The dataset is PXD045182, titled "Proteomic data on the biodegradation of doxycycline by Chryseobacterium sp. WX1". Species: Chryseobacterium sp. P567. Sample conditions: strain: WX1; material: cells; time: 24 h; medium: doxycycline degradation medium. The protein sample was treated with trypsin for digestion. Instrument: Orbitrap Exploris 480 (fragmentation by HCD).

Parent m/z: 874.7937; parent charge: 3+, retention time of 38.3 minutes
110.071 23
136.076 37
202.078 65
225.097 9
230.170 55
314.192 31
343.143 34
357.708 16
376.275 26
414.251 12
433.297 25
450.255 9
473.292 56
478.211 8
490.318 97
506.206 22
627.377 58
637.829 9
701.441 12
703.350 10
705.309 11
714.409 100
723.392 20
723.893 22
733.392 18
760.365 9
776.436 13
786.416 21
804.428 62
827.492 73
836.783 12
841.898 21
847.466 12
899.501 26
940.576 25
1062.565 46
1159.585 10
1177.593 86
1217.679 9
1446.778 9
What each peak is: 376.275 is y1 +K(tmt), 433.297 is y2 +G, 490.318 is y3 +G, 627.377 is y4 +H, 314.192 is y4++, 714.409 is y5 +S, 357.708 is y5++, 827.492 is y6 +I, 414.251 is y6++, 940.576 is y7 +I, 1217.679 is y9 +NY, 723.392 is y11++ +PM, 473.292 is b2 +DK(tmt), 786.416 is b5 +P(ox)AE, 899.501 is b6 +L, 450.255 is b6++, 1062.565 is b7 +Y, 1177.593 is b8 +D, 637.829 is b9++ +P, 703.350 is b10++ +M, 760.365 is b11++ +N, 841.898 is b12++ +Y, 1159.585 is b8-H2O, 225.097 is internal-SH, 343.143 is internal-PMN, 506.206 is internal-PMNY, 705.309 is internal-P(ox)AELYD, 110.071 is imm(H), 136.076 is imm(Y), 230.170 is tag ion, 723.893 is y11++ M+1
Call: DK(tmt)P(ox)AELYDPMNYIISHGGK(tmt) 0.99
Mods: a TMT 6/10/11-plex tag on K2, oxidation on P3 and a TMT 6/10/11-plex tag on K19
Theoretical neutral mass: 2621.3565 Da
Bond coverage: 15 of 18
Observed mass: 2621.359 Da
Order not fixed by the main ion series: D1-K2, P3-E5